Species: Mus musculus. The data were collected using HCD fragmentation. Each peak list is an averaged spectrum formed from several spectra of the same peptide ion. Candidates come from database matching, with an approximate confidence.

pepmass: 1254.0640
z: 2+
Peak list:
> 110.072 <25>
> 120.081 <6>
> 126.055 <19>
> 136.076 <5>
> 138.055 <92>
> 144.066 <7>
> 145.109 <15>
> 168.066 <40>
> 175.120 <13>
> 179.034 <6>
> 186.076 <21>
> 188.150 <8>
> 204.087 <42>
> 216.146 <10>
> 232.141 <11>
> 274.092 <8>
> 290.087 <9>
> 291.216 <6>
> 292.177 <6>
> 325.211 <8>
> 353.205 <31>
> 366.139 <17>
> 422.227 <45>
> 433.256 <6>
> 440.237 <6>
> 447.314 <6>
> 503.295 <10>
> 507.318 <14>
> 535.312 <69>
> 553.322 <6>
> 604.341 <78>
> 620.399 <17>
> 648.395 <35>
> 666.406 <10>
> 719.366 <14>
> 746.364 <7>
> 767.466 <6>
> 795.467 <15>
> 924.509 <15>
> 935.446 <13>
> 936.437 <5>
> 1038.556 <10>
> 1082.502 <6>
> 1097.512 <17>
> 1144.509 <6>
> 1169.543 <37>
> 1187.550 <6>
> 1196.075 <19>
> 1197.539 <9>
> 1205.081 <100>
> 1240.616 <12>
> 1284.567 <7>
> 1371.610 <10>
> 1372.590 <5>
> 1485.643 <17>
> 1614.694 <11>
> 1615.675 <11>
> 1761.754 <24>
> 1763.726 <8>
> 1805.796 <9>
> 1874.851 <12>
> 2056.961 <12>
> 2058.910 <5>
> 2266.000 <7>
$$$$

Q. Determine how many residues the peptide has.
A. 21 residues.

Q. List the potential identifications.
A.
  [iTRAQ4plex]-AHS[Phospho]LLFENSDSFSEDTGTLGR: 0.99

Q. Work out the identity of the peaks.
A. 110.07 is immonium H | 120.08 is immonium F | 145.11 is intact tag | 175.12 is y1 | 188.15 is a1 | 216.15 is b1 | 232.14 is y2 | 325.21 is a2 | 353.21 is b2 | 422.23 is b3-H3PO4 | 503.30 is y5 | 535.31 is b4-H3PO4 | 604.34 is y6 | 648.40 is b5-H3PO4 | 719.37 is y7 | 746.36 is b5 | 795.47 is b6-H3PO4 | 924.51 is b7-H3PO4 | 935.45 is y9 | 936.44 is y9 isotope | 1038.56 is b8-H3PO4 | 1082.50 is y10 | 1097.51 is y20-H3PO4++ | 1169.54 is y11 | 1205.08 is p-H3PO4++ | 1240.62 is b10-H3PO4 | 1284.57 is y12 | 1371.61 is y13 | 1485.64 is y14 | 1614.69 is y15 | 1615.68 is y15 isotope | 1761.75 is y16 | 1805.80 is b15-H3PO4 | 1874.85 is y17 | 2056.96 is y19-H3PO4

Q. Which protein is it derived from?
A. Phosphatase and actin regulator 4 (Phactr4, Q501J7), residues 434 to 454.

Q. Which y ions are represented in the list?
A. y1, y2, y5, y6, y7, y9, y10, y11, y12, y13, y14, y15, y16 and y17.

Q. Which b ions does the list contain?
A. b1, b2 and b5.

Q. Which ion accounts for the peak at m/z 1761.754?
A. For m/z 1761.754, the assignment is y16: the last 16 residues (FENSDSFSEDTGTLGR), charge 1+.